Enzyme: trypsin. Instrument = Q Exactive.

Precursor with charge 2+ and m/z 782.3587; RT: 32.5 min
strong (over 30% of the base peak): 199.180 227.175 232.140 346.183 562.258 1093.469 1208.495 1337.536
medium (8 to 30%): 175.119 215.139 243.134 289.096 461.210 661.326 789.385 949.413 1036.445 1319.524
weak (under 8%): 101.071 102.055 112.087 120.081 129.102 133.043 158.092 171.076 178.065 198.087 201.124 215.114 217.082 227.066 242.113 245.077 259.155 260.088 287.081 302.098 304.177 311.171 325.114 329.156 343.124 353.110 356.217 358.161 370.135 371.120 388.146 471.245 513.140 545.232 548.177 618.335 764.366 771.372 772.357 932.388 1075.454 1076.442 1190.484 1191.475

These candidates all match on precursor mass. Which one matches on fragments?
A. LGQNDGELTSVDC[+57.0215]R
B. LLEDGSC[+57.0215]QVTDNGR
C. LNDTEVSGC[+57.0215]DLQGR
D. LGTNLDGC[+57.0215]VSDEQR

Pick B, LLEDGSC[+57.0215]QVTDNGR.

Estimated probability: 99%
Peak identities: 101.071 (Imm-Q), 102.055 (Imm-E), 112.087 (Imm-R-NH3), 133.043 (Imm-C(cam)), 158.092 (y1-NH3), 175.119 (y1), 199.180 (a2), 201.124 (int VT), 215.114 (y2-NH3), 215.139 (int LE-CO), 217.082 (int TD), 227.066 (int ED-H2O), 227.175 (b2), 232.140 (y2), 243.134 (int LE), 245.077 (int ED), 260.088 (int DGS), 289.096 (int C[+57.0215]Q), 302.098 (int EDG), 329.156 (y3-NH3), 346.183 (y3), 356.217 (b3), 358.161 (int LED), 388.146 (int TDNG), 461.210 (y4), 471.245 (b4), 545.232 (y5-NH3), 562.258 (y5), 661.326 (y6), 771.372 (y7-H2O), 772.357 (y7-NH3), 789.385 (y7), 932.388 (y8-NH3), 949.413 (y8), 1036.445 (y9), 1075.454 (y10-H2O), 1076.442 (y10-NH3), 1093.469 (y10), 1190.484 (y11-H2O), 1191.475 (y11-NH3), 1208.495 (y11), 1319.524 (y12-H2O), 1337.536 (y12)